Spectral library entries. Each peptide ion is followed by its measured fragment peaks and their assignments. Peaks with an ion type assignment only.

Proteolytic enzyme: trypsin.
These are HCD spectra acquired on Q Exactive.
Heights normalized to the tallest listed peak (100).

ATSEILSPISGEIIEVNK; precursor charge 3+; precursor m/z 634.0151
244.129 = 100 y2-NH3+
988.532 = 93 y9+
602.352 = 86 y5+
489.268 = 55 y4+
261.156 = 51 y2+
715.437 = 44 y6+
901.497 = 37 y8+
360.225 = 34 y3+
684.356 = 32 b7-H2O+
300.155 = 30 int GEI
502.249 = 29 b5+
484.241 = 28 b5-H2O+
147.113 = 28 y1+
298.177 = 24 int LSP
Probability correct: 99%

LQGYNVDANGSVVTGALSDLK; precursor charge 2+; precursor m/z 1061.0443
1447.743 = 100 y15+ 13C
804.450 = 90 y8+
1446.733 = 77 y15+
903.529 = 69 y9+
1146.644 = 68 y12+
703.403 = 66 y7+
242.150 = 65 b2+
299.172 = 54 b3+
575.342 = 47 y5+
462.256 = 47 y4+
1331.712 = 43 y14+
1260.674 = 42 y13+
335.136 = 38 int GYN
260.198 = 33 y2+
559.247 = 32 b5-NH3+
225.123 = 31 b2-NH3+
658.320 = 27 b6-NH3+
Probability correct: 99%